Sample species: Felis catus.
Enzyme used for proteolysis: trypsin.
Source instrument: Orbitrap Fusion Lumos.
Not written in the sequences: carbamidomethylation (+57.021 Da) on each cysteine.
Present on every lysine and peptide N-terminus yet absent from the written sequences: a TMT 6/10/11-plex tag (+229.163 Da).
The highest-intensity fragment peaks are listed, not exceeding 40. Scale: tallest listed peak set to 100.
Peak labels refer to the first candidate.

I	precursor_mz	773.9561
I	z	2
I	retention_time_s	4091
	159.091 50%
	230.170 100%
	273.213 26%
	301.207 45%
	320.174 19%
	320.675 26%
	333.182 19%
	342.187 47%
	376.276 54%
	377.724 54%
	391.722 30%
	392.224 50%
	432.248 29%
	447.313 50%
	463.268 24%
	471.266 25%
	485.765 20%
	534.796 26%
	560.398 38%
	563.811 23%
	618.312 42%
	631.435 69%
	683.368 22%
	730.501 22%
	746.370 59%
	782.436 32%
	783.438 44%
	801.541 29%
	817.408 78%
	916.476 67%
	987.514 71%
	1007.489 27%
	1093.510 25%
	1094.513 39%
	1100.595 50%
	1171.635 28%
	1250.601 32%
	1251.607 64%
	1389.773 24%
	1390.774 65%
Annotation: tag ion 230.170; a1 273.213; b1 301.207; y1 376.276; b2 432.248; y2 447.313; y3 560.398; b4 618.312; y4 631.435; y5 730.501; b5 746.370; y6 801.541; b6 817.408; b7 916.476; b8 987.514; b9 1100.595; b10 1171.635
Best match: AMGEQAVALAK [99%]
Error: +1.4 ppm | Share of listed intensity explained: 52% | Cleavages seen: 9 of 10 | Protein match: Propionyl-CoA carboxylase alpha chain, mitochondrial (PCCA, A0ABI7WMW2) | Protein positions: 344-354 | Precursor neutral mass: 1545.898 Da